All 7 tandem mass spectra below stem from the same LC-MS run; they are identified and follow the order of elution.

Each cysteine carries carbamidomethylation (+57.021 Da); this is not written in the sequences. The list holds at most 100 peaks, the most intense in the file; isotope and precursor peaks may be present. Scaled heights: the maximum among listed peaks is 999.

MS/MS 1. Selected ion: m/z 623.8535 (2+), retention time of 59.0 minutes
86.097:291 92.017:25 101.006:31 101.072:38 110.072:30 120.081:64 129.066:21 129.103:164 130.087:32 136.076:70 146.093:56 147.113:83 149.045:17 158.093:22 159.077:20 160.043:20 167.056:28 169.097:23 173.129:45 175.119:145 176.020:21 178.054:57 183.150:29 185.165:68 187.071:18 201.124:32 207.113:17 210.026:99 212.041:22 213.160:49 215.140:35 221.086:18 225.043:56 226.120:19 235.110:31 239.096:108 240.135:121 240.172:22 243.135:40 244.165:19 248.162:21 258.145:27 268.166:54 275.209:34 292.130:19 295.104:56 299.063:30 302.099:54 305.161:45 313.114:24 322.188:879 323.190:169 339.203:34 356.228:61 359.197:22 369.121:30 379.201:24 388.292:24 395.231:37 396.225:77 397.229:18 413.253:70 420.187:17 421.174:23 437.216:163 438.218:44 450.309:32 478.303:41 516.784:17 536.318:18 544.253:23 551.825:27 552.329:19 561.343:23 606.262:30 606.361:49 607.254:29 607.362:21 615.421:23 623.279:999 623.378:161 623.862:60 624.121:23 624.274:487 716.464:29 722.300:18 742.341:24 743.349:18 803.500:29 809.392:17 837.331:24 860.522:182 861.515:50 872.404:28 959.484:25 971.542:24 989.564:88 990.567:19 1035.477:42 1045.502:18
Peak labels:
147.113 → y1 +K
275.209 → y2 +K
388.292 → y3 +L
615.421 → y6 +GAV
716.464 → y7 +T
803.500 → y8 +S
860.522 → y9 +G
989.564 → y10 +E
551.825 → y11²⁺ +L
258.145 → b3 +GSL
129.103 → y1-H2O
130.087 → y1-NH3
240.135 → b3-H2O
742.341 → b9-H2O
86.097 → immonium L/I
552.329 → y11²⁺ 13C
743.349 → b9-H2O 13C
990.567 → y10 13C
Proposed peptide: GSLEGSTGAVLKK
Match probability: 0.99

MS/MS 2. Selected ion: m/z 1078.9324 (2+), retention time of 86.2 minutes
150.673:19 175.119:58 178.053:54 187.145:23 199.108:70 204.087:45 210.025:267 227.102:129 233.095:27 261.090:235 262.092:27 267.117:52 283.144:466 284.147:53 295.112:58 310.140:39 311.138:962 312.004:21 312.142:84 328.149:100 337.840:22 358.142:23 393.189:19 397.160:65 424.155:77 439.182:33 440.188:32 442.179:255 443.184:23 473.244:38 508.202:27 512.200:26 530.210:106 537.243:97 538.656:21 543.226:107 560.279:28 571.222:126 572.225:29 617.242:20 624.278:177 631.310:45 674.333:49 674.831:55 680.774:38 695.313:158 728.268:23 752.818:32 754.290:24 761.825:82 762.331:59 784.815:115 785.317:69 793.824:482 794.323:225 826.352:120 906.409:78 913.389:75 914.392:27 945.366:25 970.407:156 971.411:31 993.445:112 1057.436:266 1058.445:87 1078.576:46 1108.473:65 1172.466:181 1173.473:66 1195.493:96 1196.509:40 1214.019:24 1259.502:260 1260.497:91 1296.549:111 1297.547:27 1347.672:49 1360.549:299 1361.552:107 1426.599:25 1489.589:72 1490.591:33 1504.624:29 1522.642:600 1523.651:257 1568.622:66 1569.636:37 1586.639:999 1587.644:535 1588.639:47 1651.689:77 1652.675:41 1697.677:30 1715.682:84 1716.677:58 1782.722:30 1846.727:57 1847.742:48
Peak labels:
175.119 → y1 +R
393.189 → y3 +M[+15.9949]A
537.243 → y5 +GS
624.278 → y6 +S
695.313 → y7 +A
826.352 → y8 +M
913.389 → y9 +S
970.407 → y10 +G
1057.436 → y11 +S
1172.466 → y12 +D
1259.502 → y13 +S
1360.549 → y14 +T
680.774 → y14²⁺
1489.589 → y15 +E
1586.639 → y16 +P
793.824 → y16²⁺
1715.682 → y17 +E
1846.727 → y18 +M
311.138 → b2 +FY
442.179 → b3 +M
571.222 → b4 +E
473.244 → y5-CH4SO
560.279 → y6-CH4SO
631.310 → y7-CH4SO
906.409 → y10-CH4SO
993.445 → y11-CH4SO
1108.473 → y12-CH4SO
1195.493 → y13-CH4SO
1296.549 → y14-CH4SO
1522.642 → y16-CH4SO
1568.622 → y16-H2O
761.825 → y16-CH4SO²⁺
784.815 → y16-H2O²⁺
1651.689 → y17-CH4SO
1697.677 → y17-H2O
1782.722 → y18-CH4SO
283.144 → a2
543.226 → a4
199.108 → EP-CO internal
227.102 → EP internal
233.095 → ME-CO internal
261.090 → ME internal
267.117 → YM-CO internal
295.112 → YM internal
310.140 → PET-H2O internal
328.149 → PET internal
358.142 → MEP internal
424.155 → YME internal
530.210 → PETSD internal
617.242 → PETSDS internal
262.092 → ME internal 13C
284.147 → a2 13C
312.142 → b2 13C
443.184 → b3 13C
572.225 → b4 13C
762.331 → y16-CH4SO²⁺ 13C
785.317 → y16-H2O²⁺ 13C
794.323 → y16²⁺ 13C
914.392 → y9 13C
971.411 → y10 13C
1058.445 → y11 13C
1173.473 → y12 13C
1260.497 → y13 13C
1297.547 → y14-CH4SO 13C
1361.552 → y14 13C
1490.591 → y15 13C
1523.651 → y16-CH4SO 13C
1569.636 → y16-H2O 13C
1587.644 → y16 13C
1588.639 → y16 13C2
1716.677 → y17 13C
1847.742 → y18 13C
Proposed peptide: FYMEPETSDSGSMASGSM[+15.9949]AR
Match probability: 0.99

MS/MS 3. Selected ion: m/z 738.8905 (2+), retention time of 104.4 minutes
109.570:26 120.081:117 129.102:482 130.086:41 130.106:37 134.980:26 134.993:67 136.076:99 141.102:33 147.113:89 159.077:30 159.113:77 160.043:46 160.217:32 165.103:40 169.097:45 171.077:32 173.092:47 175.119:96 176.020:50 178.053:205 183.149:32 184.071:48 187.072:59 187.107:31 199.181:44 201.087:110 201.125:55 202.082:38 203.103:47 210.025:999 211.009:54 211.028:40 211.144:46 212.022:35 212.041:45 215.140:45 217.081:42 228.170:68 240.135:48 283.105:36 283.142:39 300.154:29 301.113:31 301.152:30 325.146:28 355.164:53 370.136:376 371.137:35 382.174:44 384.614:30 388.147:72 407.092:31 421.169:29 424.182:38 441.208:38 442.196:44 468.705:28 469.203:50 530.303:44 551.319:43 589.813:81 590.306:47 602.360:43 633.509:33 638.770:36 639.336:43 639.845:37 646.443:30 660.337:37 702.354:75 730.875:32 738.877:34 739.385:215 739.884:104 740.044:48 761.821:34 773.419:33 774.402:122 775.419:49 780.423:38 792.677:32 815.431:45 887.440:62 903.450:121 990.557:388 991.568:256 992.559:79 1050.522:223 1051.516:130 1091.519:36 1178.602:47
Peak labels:
147.113 → y1 +K
551.319 → y5
780.423 → y8 +ASA
990.557 → y10 +PL
187.072 → b2 +DA
301.113 → b3 +N
388.147 → b4 +S
129.102 → y1-H2O
130.086 → y1-NH3
201.125 → y2-NH3
283.105 → b3-H2O
370.136 → b4-H2O
469.203 → b5-H2O
159.077 → a2
283.142 → NSV-H2O internal
301.152 → NSV internal
136.076 → immonium Y
130.106 → y1-H2O 13C
371.137 → b4-H2O 13C
991.568 → y10 13C
Proposed peptide: DANSVPLASAYGLAK
Match probability: 0.99
Further peaks fit a co-eluting peptide: AEVKFEGDTLVNR/2 at m/z 739.39, with y1 175.119, b2 201.087, b3 300.154, y5 602.360, y8 903.450, y9 1050.522

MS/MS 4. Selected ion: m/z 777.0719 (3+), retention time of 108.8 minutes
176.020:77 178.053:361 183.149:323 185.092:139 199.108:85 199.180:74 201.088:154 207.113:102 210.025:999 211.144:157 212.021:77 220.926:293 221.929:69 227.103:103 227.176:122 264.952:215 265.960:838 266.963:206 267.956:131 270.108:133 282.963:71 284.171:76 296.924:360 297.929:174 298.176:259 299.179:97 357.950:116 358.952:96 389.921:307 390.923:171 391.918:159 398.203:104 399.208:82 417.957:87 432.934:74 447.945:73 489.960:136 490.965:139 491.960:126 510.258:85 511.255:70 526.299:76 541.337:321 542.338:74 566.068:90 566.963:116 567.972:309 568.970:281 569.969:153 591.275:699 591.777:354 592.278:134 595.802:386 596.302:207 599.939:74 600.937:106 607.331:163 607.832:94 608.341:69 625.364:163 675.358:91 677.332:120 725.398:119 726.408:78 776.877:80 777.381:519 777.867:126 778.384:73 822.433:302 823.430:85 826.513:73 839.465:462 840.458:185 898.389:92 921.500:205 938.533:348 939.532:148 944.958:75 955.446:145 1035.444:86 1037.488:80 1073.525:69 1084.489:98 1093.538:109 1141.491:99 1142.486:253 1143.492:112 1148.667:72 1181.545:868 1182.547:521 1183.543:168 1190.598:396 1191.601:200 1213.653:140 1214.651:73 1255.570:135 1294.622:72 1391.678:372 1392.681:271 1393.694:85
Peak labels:
284.171 → y2 +HK
725.398 → y6
955.446 → y8 +DD
1084.489 → y9 +E
1181.545 → y10 +P
591.275 → y10²⁺
1294.622 → y11 +L
1391.678 → y12 +P
201.088 → b2 +[+42.0106]-AS
541.337 → b5 +LKV
839.465 → b8 +PSN
938.533 → b9 +V
1148.667 → b11 +PL
822.433 → b8-NH3
921.500 → b9-NH3
398.203 → VPSN internal
608.341 → PSNVPL internal
542.338 → b5 13C
591.777 → y10²⁺ 13C
592.278 → y10²⁺ 13C2
726.408 → y6 13C
823.430 → b8-NH3 13C
939.532 → b9 13C
1182.547 → y10 13C
1183.543 → y10 13C2
1392.681 → y12 13C
1393.694 → y12 13C2
Proposed peptide: [+42.0106]-ASLKVPSNVPLPEDDAEQLHK
Match probability: 0.99

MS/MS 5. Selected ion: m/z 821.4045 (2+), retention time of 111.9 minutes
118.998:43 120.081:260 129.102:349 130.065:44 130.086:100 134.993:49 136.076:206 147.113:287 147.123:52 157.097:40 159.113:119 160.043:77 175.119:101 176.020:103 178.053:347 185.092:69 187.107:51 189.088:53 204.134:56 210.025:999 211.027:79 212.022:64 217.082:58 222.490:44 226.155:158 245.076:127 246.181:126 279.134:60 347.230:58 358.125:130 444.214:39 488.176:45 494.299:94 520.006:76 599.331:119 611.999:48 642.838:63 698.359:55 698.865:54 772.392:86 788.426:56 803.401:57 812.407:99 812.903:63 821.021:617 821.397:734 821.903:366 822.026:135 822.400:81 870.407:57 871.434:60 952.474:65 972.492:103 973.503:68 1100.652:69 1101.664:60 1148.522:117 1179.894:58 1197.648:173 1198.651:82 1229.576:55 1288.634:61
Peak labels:
147.113 → y1 +K
246.181 → y2 +V
347.230 → y3 +T
494.299 → y4 +F
772.392 → y6 +YD
972.492 → y8 +SI
1197.648 → y10 +PK
599.331 → y10²⁺
642.838 → y11²⁺ +S
358.125 → b3 +[+42.0106]-ADE
870.407 → b8
1148.522 → b10 +YD
129.102 → y1-H2O
130.086 → y1-NH3
698.359 → y12-H2O²⁺
812.407 → precursor-H2O²⁺
120.081 → immonium F
136.076 → immonium Y
698.865 → y12-H2O²⁺ 13C
812.903 → precursor-H2O²⁺ 13C
973.503 → y8 13C
1198.651 → y10 13C
Proposed peptide: [+42.0106]-ADESPKSIYDFTVK
Match probability: 0.99

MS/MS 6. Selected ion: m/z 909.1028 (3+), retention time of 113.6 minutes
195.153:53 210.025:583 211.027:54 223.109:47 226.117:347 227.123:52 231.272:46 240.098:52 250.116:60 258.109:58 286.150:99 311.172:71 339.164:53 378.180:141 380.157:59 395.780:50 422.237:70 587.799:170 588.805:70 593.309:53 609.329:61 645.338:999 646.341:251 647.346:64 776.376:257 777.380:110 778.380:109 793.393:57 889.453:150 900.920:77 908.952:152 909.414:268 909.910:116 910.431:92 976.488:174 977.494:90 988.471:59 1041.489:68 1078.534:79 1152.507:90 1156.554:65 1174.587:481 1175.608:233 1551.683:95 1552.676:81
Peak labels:
378.180 → y3 +CAK
645.338 → y6 +PGL
776.376 → y7 +M
889.453 → y8 +L
976.488 → y9 +S
1174.587 → y11 +PT
587.799 → y11²⁺
593.309 → b6
1551.683 → b17
1156.554 → y24-NH3²⁺
380.157 → b4-NH3
988.471 → b11-NH3
226.117 → PQ internal
311.172 → PVN internal
422.237 → PQPV internal
227.123 → PQ internal 13C
646.341 → y6 13C
647.346 → y6 13C2
777.380 → y7 13C
778.380 → y7 13C2
977.494 → y9 13C
1552.676 → b17 13C
Proposed peptide: GNPQPVNAAGVESGSDAPTSLMPGLCAK
Match probability: 0.90

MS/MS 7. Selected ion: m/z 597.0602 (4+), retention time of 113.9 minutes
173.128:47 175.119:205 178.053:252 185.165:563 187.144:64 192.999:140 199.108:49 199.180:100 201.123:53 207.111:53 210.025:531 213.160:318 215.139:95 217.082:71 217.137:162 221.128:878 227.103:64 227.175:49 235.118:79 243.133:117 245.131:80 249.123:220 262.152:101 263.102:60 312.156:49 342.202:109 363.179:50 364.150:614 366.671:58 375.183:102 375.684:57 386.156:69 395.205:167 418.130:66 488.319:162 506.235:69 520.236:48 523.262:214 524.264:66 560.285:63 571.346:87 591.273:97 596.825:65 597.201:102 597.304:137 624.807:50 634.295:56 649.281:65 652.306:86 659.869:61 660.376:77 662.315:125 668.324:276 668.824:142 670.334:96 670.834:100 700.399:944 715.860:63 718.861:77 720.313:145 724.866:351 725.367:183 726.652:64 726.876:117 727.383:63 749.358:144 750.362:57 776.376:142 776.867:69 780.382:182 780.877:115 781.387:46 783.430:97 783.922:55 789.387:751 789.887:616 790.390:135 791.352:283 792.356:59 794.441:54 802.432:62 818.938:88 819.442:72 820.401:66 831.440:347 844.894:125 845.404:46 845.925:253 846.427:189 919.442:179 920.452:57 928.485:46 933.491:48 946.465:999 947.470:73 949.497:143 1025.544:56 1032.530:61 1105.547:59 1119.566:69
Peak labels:
175.119 → y1 +R
395.205 → y3 +GY
523.262 → y4 +Q
652.306 → y5 +E
749.358 → y6 +P
375.183 → y6²⁺
820.401 → y7 +A
933.491 → y8 +I
571.346 → b5
1105.547 → b10
670.334 → b12²⁺ +PH
726.876 → b13²⁺ +L
783.430 → b14²⁺ +I
818.938 → b15²⁺ +A
506.235 → y4-NH3
634.295 → y5-H2O
366.671 → y6-NH3²⁺
375.684 → y6²⁺ 13C
524.264 → y4 13C
670.834 → b12²⁺ 13C
727.383 → b13²⁺ 13C
750.362 → y6 13C
819.442 → b15²⁺ 13C
Proposed peptide: KLVTEADGYQPHLIAPEQGYR
Match probability: 0.90
Further peaks fit a co-eluting peptide: VLELSESLKAAEEESR/3 at m/z 597.31, with b2 213.160, y2 262.152, b3 342.202, y4 520.236, y5 649.281, y6 720.313, y7 791.352, y8 919.442, y9 1032.530, y10 1119.566

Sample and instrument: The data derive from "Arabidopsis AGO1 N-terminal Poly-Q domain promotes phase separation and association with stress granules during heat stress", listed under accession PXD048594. Sample source (organism): Arabidopsis thaliana. Digestion enzyme: trypsin. Run on Q Exactive Plus.